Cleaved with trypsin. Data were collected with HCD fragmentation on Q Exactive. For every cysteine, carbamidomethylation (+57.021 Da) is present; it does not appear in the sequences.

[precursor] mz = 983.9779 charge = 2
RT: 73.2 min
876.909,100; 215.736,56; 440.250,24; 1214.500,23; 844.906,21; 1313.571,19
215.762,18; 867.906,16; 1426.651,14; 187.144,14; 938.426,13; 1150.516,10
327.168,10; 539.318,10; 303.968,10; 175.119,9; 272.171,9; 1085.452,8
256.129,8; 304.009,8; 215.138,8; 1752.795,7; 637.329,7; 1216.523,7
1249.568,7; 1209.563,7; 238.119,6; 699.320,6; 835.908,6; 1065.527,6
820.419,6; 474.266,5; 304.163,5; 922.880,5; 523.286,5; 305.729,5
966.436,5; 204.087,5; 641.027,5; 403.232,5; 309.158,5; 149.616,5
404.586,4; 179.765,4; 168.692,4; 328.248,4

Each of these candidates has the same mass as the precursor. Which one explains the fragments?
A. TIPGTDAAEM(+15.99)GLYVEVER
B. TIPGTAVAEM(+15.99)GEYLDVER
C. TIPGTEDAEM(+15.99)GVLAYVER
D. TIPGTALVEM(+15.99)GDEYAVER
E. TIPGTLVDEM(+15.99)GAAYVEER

(D)
Counting the matched b and y ions gives 6 for A, 7 for B, 7 for C, 13 for D and 5 for E.

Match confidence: very high
Fragment matches: {"175.119": "y1", "304.163": "y2", "403.232": "y3", "474.266": "y4", "637.329": "y5", "938.426": "y8", "1085.452": "y9", "1214.500": "y10", "1313.571": "y11", "1426.651": "y12", "1752.795": "y16", "876.909": "y16²⁺", "215.138": "b2", "1249.568": "y11-CH4SO", "844.906": "y16-CH4SO²⁺", "867.906": "y16-H2O²⁺", "523.286": "b6-H2O", "187.144": "a2", "238.119": "internal-PGT-H2O", "256.129": "internal-PGT", "327.168": "internal-PGTA", "440.250": "internal-PGTAL", "539.318": "internal-PGTALV"}